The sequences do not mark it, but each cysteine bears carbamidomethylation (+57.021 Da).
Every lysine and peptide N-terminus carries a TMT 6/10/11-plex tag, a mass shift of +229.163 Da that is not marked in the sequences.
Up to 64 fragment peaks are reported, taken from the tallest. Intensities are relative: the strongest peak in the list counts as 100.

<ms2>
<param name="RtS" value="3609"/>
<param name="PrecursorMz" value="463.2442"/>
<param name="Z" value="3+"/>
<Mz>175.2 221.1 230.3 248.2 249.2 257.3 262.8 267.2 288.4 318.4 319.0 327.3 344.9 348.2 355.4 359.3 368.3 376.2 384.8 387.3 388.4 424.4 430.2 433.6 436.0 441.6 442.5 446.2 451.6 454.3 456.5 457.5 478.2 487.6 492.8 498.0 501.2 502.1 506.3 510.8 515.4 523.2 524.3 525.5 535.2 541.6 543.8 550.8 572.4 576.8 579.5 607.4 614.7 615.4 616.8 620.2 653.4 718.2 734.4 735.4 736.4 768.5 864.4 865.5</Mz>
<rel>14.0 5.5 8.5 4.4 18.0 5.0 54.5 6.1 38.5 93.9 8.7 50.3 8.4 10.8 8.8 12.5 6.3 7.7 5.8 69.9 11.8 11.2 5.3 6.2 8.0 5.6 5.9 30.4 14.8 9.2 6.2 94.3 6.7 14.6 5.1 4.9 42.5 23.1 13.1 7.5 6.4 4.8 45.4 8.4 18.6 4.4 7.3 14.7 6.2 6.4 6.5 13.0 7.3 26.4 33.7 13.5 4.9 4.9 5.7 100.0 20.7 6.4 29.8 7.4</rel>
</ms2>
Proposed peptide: EFNDEHVLR, probability 99%
PTMs: only the fixed ones; Elemental formula: C58[13C]4H95N16[15N]O19; Theoretical neutral mass: 1386.7095 Da; Explained intensity: 59%; Cleavages seen: 8 of 8; Organism: Paratrimastix pyriformis; Termini: one end was not made by the enzyme
Fragment ions:
735.4,b(4)
457.5,precursor-H2O+++
387.3,y(3)
262.8,y(4)++
327.3,y(5)++
524.3,y(4)
501.2,b(6)++
288.4,y(2)
864.4,b(5)
736.4,b(4) iso1
550.8,b(7)++
175.2,y(1)
620.2,b(3)
506.3,b(2)
607.4,b(8)++
359.3,b(1) or b(4)-H2O++
388.4,y(3) iso1
525.5,y(4) iso1
478.2,a(2)
768.5,y(6)
515.4,y(8)++
368.3,b(4)++
384.8,y(6)++
653.4,y(5)

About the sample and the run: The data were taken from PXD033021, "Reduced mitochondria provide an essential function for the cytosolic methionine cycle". Species of origin: Paratrimastix pyriformis. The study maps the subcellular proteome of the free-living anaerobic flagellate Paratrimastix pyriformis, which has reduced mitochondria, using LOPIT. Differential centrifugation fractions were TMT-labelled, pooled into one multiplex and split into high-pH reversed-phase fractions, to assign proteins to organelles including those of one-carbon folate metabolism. Conditions of this sample: material: cells; tmt channels: differential centrifugation subcellular fractions (LOPIT). The peptides come from proteins digested with trypsin. Setup: Orbitrap Fusion, CID. Fragment tolerance: 0.5 m/z.